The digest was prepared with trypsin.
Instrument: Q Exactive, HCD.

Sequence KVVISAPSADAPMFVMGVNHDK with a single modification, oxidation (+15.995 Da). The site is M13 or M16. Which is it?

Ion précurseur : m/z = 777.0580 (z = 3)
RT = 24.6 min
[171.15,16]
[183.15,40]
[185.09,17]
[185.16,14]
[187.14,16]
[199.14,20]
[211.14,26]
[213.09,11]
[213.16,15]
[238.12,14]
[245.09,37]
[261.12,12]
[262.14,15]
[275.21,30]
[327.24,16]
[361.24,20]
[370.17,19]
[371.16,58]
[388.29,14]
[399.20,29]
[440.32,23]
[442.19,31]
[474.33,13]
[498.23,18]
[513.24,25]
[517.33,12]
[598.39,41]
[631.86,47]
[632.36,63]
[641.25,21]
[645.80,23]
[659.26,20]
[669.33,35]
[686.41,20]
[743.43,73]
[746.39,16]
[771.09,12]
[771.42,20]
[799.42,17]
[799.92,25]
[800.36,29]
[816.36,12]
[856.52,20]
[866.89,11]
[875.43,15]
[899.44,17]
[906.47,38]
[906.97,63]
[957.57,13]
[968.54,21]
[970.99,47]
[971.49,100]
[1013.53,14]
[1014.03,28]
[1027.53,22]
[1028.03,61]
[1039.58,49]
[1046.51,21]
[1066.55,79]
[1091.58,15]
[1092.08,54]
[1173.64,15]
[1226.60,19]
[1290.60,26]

The modification is assigned to M13: KVVISAPSADAPM[Oxidation]FVMGVNHDK. It is M13, and not M16, that fits y7 at 800.36, y8 at 899.44 and y9 at 1046.51.

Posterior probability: 98%
Identified fragments:
  211.14 b2-17
  262.14 y2
  327.24 b3
  371.16 int(PSAD)
  399.20 y3
  440.32 b4
  442.19 int(PSADA)
  513.24 y4
  598.39 b6
  645.80 y11^2
  669.33 y6
  800.36 y7
  899.44 y8
  968.54 b10
  1039.58 b11
  1046.51 y9
  1226.60 y11-64
  1290.60 y11